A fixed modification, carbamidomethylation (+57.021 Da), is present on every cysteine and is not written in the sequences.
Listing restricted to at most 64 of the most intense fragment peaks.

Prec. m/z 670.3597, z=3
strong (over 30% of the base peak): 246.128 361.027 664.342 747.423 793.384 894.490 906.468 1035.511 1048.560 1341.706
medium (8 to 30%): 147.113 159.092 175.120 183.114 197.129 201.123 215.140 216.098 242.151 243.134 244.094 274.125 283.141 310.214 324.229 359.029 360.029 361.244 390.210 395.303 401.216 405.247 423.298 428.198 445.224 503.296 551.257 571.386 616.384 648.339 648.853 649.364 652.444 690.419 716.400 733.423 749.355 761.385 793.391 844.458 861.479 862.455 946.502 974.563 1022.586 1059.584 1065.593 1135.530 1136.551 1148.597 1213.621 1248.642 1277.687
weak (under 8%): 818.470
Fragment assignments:
- y1, 147.113
- y3, 405.247
- b8-NH3++, 445.224
- b5, 551.257
- b6, 664.342
- y6-NH3, 716.400
- y6, 733.423
- b7, 793.384
- y7-NH3, 844.458
- y7, 861.479
- b8, 906.468
- y8, 974.563
- b9, 1035.511
- b10, 1148.597
Best hit: HGVQELEIELQSQLSK(+43.01)K
Estimated probability: 80%
Runners-up: HGVQELEIELQSQLSKK(+43.01) (confidence 10%)
Same sequence; the site is what is uncertain.
Protein match: Keratin, type I cytoskeletal 9 (KRT9, P35527)
Position in protein: 375-391
Precursor neutral mass: 2008.057 Da

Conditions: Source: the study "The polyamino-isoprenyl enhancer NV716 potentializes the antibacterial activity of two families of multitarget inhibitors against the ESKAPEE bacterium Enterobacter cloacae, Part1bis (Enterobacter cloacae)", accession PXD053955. This one is from Enterobacter cloacae. The protease here was trypsin. MS/MS acquired on Q Exactive Plus. Fragments with a clear isotope pattern were recalculated as singly charged ions.